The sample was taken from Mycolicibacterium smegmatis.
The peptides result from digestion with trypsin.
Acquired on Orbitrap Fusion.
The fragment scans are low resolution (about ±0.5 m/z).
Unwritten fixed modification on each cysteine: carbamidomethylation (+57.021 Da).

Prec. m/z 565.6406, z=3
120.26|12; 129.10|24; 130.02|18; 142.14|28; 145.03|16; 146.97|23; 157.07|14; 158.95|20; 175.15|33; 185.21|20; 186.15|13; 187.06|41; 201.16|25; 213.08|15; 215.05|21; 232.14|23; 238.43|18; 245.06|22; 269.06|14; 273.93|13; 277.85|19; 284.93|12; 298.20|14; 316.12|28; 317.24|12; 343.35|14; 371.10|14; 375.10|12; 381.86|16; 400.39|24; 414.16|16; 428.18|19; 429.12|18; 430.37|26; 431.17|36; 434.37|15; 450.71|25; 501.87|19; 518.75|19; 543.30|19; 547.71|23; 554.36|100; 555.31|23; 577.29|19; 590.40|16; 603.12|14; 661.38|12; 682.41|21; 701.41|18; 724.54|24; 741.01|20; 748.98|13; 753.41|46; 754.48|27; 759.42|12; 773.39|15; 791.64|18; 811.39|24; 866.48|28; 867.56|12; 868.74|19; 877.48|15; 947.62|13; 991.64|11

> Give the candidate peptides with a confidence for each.
LTADDEALLAQPGPKR (almost certain, 99%)

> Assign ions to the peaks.
175.15 is y1 +R | 400.39 is y3 +PK | 554.36 is y5 +PG | 277.85 is y5 2+ | 682.41 is y6 +Q | 753.41 is y7 +A | 866.48 is y8 +L | 590.40 is y11 2+ +EAL | 741.01 is y14 2+ +ADD | 791.64 is y15 2+ +T | 811.39 is b8-H2O | 187.06 is a2 | 555.31 is y5 isotope | 754.48 is y7 isotope | 867.56 is y8 isotope

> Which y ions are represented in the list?
y1, y3, y5, y6, y7, y8, y11, y14 and y15.

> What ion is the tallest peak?
What appears at m/z 554.36 is y5, namely the last 5 residues (PGPKR), charge 1+.